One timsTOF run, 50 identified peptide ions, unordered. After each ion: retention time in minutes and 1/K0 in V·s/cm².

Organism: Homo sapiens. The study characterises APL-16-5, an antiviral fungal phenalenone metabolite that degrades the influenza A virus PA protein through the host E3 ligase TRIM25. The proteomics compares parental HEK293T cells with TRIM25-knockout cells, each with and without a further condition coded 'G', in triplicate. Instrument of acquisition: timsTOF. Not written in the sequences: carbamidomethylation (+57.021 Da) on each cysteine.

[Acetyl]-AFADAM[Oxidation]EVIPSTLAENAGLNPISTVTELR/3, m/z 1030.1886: 77.9 min, 1/K0 1.062
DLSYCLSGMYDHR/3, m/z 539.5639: 45.5 min, 1/K0 0.818
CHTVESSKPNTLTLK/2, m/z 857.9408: 12.8 min, 1/K0 1.117
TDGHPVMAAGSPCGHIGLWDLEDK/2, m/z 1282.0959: 52.6 min, 1/K0 1.315
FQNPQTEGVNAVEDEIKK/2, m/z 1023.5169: 40.5 min, 1/K0 1.190
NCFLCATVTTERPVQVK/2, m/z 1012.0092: 41.4 min, 1/K0 1.272
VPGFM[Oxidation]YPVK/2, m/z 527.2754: 38.9 min, 1/K0 0.847
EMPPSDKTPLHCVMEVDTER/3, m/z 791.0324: 38.6 min, 1/K0 0.935
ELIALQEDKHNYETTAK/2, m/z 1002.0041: 25.4 min, 1/K0 1.268
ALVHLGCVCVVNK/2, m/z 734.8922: 37.8 min, 1/K0 1.045
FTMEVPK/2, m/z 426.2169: 34.0 min, 1/K0 0.782
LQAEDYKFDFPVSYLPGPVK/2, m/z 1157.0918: 73.9 min, 1/K0 1.307
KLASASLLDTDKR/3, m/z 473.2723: 18.6 min, 1/K0 0.816
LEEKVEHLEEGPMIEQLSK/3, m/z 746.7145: 41.6 min, 1/K0 0.930
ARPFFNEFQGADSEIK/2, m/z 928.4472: 46.2 min, 1/K0 1.118
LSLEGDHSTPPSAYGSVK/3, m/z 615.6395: 29.4 min, 1/K0 0.862
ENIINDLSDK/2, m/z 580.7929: 11.6 min, 1/K0 0.918
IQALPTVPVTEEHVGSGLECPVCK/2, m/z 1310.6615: 53.0 min, 1/K0 1.326
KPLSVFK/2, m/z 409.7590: 17.2 min, 1/K0 0.778
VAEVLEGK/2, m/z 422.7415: 16.0 min, 1/K0 0.775
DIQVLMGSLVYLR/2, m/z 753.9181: 85.4 min, 1/K0 1.097
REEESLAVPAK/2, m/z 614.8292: 13.9 min, 1/K0 0.928
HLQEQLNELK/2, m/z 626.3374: 20.4 min, 1/K0 0.967
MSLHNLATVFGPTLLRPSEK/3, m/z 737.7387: 66.8 min, 1/K0 1.019
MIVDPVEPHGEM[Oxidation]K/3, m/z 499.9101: 24.7 min, 1/K0 0.873
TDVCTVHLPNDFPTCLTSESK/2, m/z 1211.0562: 57.2 min, 1/K0 1.289
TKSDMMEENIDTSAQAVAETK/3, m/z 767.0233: 35.8 min, 1/K0 0.941
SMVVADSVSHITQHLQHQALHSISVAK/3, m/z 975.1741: 54.2 min, 1/K0 1.203
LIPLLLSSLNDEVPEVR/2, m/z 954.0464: 84.1 min, 1/K0 1.176
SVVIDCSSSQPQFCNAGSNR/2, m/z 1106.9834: 32.1 min, 1/K0 1.202
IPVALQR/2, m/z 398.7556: 24.1 min, 1/K0 0.775
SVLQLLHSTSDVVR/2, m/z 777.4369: 53.5 min, 1/K0 1.096
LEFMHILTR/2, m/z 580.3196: 53.9 min, 1/K0 0.932
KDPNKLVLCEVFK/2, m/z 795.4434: 42.7 min, 1/K0 1.048
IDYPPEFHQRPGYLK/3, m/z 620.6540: 35.3 min, 1/K0 0.844
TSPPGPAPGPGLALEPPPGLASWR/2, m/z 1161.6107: 75.0 min, 1/K0 1.278
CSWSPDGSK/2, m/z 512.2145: 13.1 min, 1/K0 0.820
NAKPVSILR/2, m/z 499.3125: 16.6 min, 1/K0 0.903
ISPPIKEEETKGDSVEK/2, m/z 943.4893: 14.8 min, 1/K0 1.136
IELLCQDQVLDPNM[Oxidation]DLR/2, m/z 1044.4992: 61.7 min, 1/K0 1.197
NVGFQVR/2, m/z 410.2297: 22.3 min, 1/K0 0.773
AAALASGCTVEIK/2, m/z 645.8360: 28.9 min, 1/K0 0.978
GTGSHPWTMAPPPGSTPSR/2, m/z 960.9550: 29.8 min, 1/K0 1.132
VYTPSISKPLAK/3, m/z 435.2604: 26.6 min, 1/K0 0.820
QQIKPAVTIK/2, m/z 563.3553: 17.5 min, 1/K0 0.932
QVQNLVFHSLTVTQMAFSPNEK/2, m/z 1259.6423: 69.6 min, 1/K0 1.319
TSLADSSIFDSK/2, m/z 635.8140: 41.7 min, 1/K0 0.963
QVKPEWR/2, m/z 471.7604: 10.9 min, 1/K0 0.861
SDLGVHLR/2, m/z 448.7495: 19.6 min, 1/K0 0.827
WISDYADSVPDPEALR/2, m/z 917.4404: 61.4 min, 1/K0 1.112